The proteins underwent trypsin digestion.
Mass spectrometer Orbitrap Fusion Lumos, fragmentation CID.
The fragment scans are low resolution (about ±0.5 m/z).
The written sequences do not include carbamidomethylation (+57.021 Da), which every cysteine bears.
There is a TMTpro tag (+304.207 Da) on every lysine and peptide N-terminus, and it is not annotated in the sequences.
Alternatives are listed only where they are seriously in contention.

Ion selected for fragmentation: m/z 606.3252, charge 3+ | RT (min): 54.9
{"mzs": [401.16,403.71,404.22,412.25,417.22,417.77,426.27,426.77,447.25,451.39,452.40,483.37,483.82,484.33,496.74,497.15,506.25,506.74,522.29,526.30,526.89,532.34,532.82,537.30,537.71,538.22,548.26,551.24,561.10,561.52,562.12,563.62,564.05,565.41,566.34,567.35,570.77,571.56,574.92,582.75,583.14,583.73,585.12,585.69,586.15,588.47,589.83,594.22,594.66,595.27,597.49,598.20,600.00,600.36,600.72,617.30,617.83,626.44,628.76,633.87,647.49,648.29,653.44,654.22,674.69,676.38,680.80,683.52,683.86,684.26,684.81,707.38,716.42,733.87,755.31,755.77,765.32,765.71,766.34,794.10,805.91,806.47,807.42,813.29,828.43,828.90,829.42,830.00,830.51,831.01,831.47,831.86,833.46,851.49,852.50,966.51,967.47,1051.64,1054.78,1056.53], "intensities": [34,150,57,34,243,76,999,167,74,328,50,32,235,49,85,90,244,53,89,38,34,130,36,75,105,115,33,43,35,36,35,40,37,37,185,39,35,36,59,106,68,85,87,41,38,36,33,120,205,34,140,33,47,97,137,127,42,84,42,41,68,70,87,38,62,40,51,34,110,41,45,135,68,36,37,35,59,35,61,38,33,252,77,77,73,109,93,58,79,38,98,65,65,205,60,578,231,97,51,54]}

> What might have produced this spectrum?
LSSDVCPTSDK
Match confidence: 99%

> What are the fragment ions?
- y5(2+), 426.27
- b6, 966.51
- y1, 451.39
- b5, 806.47
- y6(2+), 506.25
- b6(2+), 483.82
- b6 isotope, 967.47
- y5, 851.49
- y2, 566.34
- b5(2+), 403.71
- b4, 707.38
- b7(2+), 532.34
- b9-H2O(2+), 617.30
- b10(2+), 683.86
- b8(2+), 582.75
- precursor-H2O(3+), 600.36
- y3, 653.44
- b9(2+), 626.44
- b5 isotope, 807.42
- y5 isotope, 852.50
- y1 isotope, 452.40
- y2 isotope, 567.35

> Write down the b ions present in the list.
b4, b5, b6, b7, b8, b9 and b10.

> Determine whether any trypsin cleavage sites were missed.
Zero.

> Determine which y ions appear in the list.
y1, y2, y3, y5 and y6.

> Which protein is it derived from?
Cation-independent mannose-6-phosphate receptor (IGF2R, P11717), residues 1265 to 1275.